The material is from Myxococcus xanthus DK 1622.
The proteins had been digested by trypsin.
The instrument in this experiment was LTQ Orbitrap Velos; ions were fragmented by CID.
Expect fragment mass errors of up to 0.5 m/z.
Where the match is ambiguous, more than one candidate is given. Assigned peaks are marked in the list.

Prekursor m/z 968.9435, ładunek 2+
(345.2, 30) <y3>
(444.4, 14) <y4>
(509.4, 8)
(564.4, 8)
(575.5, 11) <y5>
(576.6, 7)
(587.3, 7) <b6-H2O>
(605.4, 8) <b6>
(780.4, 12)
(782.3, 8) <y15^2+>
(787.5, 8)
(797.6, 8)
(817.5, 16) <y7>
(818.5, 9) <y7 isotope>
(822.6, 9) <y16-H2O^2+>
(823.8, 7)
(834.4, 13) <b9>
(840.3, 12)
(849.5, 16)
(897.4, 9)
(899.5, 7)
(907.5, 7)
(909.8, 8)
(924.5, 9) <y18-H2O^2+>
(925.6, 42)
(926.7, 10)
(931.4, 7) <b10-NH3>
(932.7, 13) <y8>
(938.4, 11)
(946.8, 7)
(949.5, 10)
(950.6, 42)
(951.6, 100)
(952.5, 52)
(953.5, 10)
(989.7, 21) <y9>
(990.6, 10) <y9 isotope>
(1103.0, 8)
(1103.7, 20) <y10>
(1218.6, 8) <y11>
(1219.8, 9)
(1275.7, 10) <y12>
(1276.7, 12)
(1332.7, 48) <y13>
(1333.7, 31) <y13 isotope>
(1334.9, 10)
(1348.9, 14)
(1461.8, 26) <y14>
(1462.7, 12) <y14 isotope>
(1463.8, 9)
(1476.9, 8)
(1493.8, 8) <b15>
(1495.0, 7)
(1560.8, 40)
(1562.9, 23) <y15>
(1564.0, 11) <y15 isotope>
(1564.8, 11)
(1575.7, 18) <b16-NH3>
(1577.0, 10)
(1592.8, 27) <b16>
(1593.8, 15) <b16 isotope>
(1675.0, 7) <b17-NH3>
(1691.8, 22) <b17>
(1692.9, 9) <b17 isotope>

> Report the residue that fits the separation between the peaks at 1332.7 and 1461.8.
It works out to 129.1, which fits glutamate (E) (residue mass 129.0).

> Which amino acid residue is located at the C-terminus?
Arginine, written R.

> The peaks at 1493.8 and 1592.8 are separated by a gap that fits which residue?
Subtraction gives 99.0, which matches the residue mass of valine (V) (99.1).

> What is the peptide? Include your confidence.
AGFVTEGGDNGDNQMVVAR
Confidence in the match: high
Close rivals: -